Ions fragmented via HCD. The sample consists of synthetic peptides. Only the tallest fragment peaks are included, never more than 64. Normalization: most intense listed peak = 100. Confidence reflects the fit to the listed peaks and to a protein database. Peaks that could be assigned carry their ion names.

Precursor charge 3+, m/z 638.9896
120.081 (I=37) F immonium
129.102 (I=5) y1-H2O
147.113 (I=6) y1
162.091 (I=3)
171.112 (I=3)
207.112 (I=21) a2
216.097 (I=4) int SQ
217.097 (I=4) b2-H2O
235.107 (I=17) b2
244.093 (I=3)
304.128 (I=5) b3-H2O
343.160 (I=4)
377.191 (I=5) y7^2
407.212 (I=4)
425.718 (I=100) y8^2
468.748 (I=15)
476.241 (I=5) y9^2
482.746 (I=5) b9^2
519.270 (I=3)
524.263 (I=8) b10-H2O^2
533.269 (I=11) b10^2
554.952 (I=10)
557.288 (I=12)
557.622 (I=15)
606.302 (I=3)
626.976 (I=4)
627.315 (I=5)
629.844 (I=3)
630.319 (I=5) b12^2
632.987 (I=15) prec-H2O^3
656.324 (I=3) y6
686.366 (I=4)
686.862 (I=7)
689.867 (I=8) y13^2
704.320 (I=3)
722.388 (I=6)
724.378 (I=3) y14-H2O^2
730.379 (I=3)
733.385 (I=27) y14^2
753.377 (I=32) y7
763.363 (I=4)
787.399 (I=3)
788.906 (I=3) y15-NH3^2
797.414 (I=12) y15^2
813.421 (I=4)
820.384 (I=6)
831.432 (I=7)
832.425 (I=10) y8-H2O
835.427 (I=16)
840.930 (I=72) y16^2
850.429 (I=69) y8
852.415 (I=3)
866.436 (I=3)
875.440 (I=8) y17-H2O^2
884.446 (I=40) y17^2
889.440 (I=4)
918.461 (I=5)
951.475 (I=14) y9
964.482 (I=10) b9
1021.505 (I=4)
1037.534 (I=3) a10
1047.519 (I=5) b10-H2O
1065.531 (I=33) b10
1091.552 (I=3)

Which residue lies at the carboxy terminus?
Lysine, symbol K.

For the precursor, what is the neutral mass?
1913.947 Da, where the mass equals 3 times (m/z − 1.00728).

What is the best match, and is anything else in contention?
* FSSQSSRALTPPSYSTAK 99%